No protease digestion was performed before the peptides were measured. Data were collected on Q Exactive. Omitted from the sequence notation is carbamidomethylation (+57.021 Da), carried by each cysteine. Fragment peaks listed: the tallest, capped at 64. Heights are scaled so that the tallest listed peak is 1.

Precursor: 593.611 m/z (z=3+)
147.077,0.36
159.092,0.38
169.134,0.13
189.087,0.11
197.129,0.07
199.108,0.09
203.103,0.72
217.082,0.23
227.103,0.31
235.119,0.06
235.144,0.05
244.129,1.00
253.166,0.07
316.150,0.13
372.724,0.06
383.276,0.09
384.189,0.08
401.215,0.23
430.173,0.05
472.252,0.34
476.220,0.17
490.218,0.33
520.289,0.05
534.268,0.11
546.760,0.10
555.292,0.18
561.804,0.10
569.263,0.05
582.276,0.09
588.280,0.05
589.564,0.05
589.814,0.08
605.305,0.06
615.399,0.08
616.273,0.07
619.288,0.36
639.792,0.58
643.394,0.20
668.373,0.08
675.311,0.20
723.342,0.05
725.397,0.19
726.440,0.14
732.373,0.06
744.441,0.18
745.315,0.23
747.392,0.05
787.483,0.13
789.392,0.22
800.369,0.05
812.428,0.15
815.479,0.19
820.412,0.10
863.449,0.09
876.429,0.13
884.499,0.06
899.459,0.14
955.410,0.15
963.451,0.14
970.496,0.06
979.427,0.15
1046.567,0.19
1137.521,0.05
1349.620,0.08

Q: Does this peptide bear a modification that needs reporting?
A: None to report.

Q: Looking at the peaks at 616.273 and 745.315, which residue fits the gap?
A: The difference is 129.042, which corresponds to glutamate (E), residue mass 129.043.

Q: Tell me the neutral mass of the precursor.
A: 1777.811 Da. Working: subtract the proton mass 1.00728 from the m/z, then multiply by 3.

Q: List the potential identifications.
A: SEVYHEPHIADAWPQ
Probability correct: 0.99

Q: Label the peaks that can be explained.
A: 147.077 [y(1)], 244.129 [y(2)], 217.082 [b(2)], 316.150 [b(3)], 616.273 [b(5)], 745.315 [b(6)], 979.427 [b(8)], 490.218 [b(8)^2], 546.760 [b(9)^2], 582.276 [b(10)^2], 639.792 [b(11)^2], 1349.620 [b(12)], 675.311 [b(12)^2], 227.103 [y(2)-NH3], 189.087 [a(2)], 588.280 [a(5)], 235.119 [int PH], 430.173 [int YHE], 534.268 [int PHIAD], 605.305 [int PHIADA], 159.092 [Imm-W]

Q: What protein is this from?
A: Multifunctional procollagen lysine hydroxylase and glycosyltransferase LH3 (Plod3, Q9R0E1, Mus musculus), residues 338 to 352.